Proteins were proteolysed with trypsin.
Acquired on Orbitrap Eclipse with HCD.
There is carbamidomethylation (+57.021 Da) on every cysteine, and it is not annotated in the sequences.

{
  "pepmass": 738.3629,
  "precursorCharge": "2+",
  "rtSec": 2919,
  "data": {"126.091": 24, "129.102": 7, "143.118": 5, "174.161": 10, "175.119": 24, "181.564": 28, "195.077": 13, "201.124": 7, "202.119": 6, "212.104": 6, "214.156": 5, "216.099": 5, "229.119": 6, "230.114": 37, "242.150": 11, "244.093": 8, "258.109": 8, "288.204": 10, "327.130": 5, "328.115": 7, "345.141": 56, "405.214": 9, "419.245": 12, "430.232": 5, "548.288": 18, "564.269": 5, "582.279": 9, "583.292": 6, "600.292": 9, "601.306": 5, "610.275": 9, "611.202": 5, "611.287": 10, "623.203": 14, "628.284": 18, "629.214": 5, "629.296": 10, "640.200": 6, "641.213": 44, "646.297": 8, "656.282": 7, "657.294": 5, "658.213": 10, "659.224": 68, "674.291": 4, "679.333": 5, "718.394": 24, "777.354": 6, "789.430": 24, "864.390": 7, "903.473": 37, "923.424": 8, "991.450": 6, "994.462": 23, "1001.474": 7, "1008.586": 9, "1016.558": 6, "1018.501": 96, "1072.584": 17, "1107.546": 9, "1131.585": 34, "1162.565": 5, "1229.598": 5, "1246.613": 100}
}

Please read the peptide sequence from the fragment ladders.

Neutral precursor mass: 1474.711 Da, from m/z 738.3629 at charge 2+.

y ions read from the C-terminal end; the starting point is water plus a proton (19.018):
y1 175.119: +156.101 = R
y2 288.204: +113.085 = L/I
y3 419.245: +131.041 = M
y4 548.288: +129.043 = E
y ion 718.394: +170.106 = tentatively A + V, or G + L/I, order unknown
y ion 789.430: +71.036 = A
y ion 903.473: +114.043 = N
y ion 1018.501: +115.028 = D
y ion 1131.585: +113.084 = L/I
y ion 1246.613: +115.028 = D
From the last y ion to the whole peptide (MH+): 229.11 = tentatively Q + T, order unknown

Here is the b series, read from the N-terminus and starting from a proton (1.007):
b2 230.114: +229.107 = tentatively Q + T, order unknown
b3 345.141: +115.027 = D

So far the sequence reads (229.107 Da)DLDNA(170.106 Da)EMLR, with masses in place of the unread parts. Leu and Ile weigh the same, so both are written L.

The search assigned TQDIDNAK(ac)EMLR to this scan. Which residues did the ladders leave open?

Gap 229.107 -> TQ (229.106)
Gap 170.106 -> K(ac) (170.106)
The whole peptide comes to 1474.709 Da, against 1474.711 measured.

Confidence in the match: 99%
Fragment matches:
  126.09 imm(K(ac)-NH3)
  143.12 imm(K(ac))
  175.12 y1
  201.12 internal DI-CO
  202.12 a2
  212.10 b2-H2O
  214.16 internal AK(ac)-CO
  216.10 internal QD-CO
  229.12 internal DI
  230.11 b2
  242.15 internal AK(ac)
  244.09 internal QD
  288.20 y2
  327.13 b3-H2O
  328.12 b3-NH3
  345.14 b3
  419.25 y3
  548.29 y4
  718.39 y5
  789.43 y6
  903.47 y7
  1001.47 y8-NH3
  1018.50 y8
  1131.59 y9
  1246.61 y10